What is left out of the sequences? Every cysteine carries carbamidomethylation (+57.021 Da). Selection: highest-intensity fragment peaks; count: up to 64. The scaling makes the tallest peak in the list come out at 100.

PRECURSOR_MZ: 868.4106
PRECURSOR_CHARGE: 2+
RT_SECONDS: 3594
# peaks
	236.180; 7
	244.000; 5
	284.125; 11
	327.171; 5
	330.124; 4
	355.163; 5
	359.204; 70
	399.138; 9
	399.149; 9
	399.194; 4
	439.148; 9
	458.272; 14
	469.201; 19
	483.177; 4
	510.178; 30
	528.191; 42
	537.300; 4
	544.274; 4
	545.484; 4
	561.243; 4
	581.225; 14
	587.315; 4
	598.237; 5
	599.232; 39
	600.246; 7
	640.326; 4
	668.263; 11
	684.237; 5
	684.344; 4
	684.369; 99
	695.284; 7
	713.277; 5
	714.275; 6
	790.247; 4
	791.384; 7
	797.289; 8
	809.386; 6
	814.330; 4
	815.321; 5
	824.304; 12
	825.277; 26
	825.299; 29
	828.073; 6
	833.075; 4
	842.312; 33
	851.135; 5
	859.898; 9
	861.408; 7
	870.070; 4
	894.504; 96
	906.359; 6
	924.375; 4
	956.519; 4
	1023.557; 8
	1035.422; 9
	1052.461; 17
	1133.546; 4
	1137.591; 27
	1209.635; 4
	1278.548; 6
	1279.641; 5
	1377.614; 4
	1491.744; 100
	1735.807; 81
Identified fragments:
284.13	int. PDA
355.16	int. PDAA
359.20	y3
399.15	int. DPDA
439.15	b4-H2O
458.27	y4
469.20	int. PDAAN
510.18	b5-H2O
528.19	b5
581.23	b6-H2O
587.32	y5
599.23	b6
684.37	y6
713.28	b7
824.30	b8-H2O
825.30	b8-NH3
842.31	b8
859.90	p-NH3++
894.50	y8
1023.56	y9
1035.42	b10-NH3
1052.46	b10
1137.59	y10
1278.55	b12
1377.61	b13
1491.74	y14
1735.81	p
Best candidate: EDPDAANEPLPEVPSR - 99%
Molecular formula: C73H114N20O29; Calculated mass: 1734.8061 Da; Precursor error: +0.3 ppm; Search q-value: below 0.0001; Source protein: Pre-mRNA-splicing factor srp2 (srp2, P78814); Location: 168-183; Observed mass: 1734.807 Da

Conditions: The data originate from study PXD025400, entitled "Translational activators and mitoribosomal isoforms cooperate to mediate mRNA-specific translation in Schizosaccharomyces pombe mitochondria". Sampled organism(s): Schizosaccharomyces pombe 927. Recorded for this sample: material: mitochondria; extract: anti-cMyc immunoprecipitate. Digestion enzyme: trypsin. The instrument used was timsTOF Pro.